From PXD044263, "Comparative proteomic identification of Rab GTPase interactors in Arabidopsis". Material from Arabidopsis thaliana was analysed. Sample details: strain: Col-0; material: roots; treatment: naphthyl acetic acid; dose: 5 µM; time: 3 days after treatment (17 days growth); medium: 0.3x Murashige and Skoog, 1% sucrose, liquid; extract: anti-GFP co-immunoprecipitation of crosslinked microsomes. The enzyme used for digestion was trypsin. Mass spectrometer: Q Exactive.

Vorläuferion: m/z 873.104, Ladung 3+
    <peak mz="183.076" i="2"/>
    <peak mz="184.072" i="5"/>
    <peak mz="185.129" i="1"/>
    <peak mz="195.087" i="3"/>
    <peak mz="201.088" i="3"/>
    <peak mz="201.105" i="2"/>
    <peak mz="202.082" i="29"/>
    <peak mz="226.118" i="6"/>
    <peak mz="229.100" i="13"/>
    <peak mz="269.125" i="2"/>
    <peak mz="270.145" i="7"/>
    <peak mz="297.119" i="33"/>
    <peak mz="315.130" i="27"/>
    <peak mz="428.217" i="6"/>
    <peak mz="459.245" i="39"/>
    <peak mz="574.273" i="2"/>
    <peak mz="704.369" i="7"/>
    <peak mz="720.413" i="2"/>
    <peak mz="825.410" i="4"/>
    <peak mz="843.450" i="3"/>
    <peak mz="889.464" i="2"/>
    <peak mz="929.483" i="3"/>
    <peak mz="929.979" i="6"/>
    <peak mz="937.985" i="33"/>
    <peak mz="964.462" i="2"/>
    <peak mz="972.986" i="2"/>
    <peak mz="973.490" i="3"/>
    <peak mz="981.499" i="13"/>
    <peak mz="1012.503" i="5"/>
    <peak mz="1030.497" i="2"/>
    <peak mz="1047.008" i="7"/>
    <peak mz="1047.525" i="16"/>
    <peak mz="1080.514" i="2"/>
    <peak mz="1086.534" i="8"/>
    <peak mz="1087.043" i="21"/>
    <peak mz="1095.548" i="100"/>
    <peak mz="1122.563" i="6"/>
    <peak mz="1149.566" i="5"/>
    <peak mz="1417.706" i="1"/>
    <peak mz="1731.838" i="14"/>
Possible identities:
  (ac)-ASNLPMSPQLEQIHGEIRDHFR (very high, 99%)
Mods: acetylation on the N-terminus
Share of listed intensity explained: 87%
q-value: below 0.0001
Neutral mass: 2616.290 Da
Assignments:
    <peak mz="183.076" i="2"/> (b2-H2O)
    <peak mz="184.072" i="5"/> (SN-H2O internal)
    <peak mz="185.129" i="1"/> (n/a)
    <peak mz="195.087" i="3"/> (HG internal)
    <peak mz="201.088" i="3"/> (b2)
    <peak mz="201.105" i="2"/> (PM-CO internal)
    <peak mz="202.082" i="29"/> (SN internal)
    <peak mz="226.118" i="6"/> (PQ internal)
    <peak mz="229.100" i="13"/> (PM internal)
    <peak mz="269.125" i="2"/> (n/a)
    <peak mz="270.145" i="7"/> (n/a)
    <peak mz="297.119" i="33"/> (b3-H2O)
    <peak mz="315.130" i="27"/> (b3)
    <peak mz="428.217" i="6"/> (b4)
    <peak mz="459.245" i="39"/> (y3)
    <peak mz="574.273" i="2"/> (y4)
    <peak mz="704.369" i="7"/> (y11 2+)
    <peak mz="720.413" i="2"/> (n/a)
    <peak mz="825.410" i="4"/> (n/a)
    <peak mz="843.450" i="3"/> (y6)
    <peak mz="889.464" i="2"/> (y14 2+)
    <peak mz="929.483" i="3"/> (y15-NH3 2+)
    <peak mz="929.979" i="6"/> (y15-NH3 2+ 13C)
    <peak mz="937.985" i="33"/> (y15 2+)
    <peak mz="964.462" i="2"/> (n/a)
    <peak mz="972.986" i="2"/> (y16-NH3 2+)
    <peak mz="973.490" i="3"/> (y16-NH3 2+ 13C)
    <peak mz="981.499" i="13"/> (y16 2+)
    <peak mz="1012.503" i="5"/> (y8-NH3)
    <peak mz="1030.497" i="2"/> (n/a)
    <peak mz="1047.008" i="7"/> (y17 2+)
    <peak mz="1047.525" i="16"/> (n/a)
    <peak mz="1080.514" i="2"/> (n/a)
    <peak mz="1086.534" i="8"/> (y18-H2O 2+)
    <peak mz="1087.043" i="21"/> (y18-NH3 2+)
    <peak mz="1095.548" i="100"/> (y18 2+)
    <peak mz="1122.563" i="6"/> (n/a)
    <peak mz="1149.566" i="5"/> (y9-NH3)
    <peak mz="1417.706" i="1"/> (n/a)
    <peak mz="1731.838" i="14"/> (n/a)